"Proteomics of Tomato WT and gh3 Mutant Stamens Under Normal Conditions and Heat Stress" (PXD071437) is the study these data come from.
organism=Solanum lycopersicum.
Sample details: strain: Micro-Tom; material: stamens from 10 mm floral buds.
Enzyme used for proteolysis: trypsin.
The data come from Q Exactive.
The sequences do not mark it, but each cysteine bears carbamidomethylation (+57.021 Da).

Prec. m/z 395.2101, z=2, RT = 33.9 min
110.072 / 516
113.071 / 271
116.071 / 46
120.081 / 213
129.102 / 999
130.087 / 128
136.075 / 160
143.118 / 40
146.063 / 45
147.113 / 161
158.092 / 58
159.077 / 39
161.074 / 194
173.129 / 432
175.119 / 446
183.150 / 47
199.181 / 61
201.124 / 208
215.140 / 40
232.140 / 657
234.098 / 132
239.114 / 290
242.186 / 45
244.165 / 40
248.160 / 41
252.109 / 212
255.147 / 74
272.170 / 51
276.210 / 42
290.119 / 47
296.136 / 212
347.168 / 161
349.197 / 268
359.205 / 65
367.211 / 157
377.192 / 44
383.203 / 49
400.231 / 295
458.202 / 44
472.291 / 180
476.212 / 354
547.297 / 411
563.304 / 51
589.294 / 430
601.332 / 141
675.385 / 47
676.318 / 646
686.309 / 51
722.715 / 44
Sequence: LSIEDGR
Match probability: 0.99
Chemical formula: C32H56N10O13
Calculated mass: 788.4028 Da
Share of listed intensity explained: 30%
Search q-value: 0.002
From protein: RRM domain-containing protein (A0A3Q7J5F6)
Residues: 24-30
Taxon: Solanum lycopersicum
Neutral mass: 788.406 Da
Marked peaks:
y1-NH3+	158.092
a2+	173.129
y1+	175.119
b2+	201.124
y2+	232.140
y3+	347.168
y4-H2O+	458.202
y4+	476.212
y5+	589.294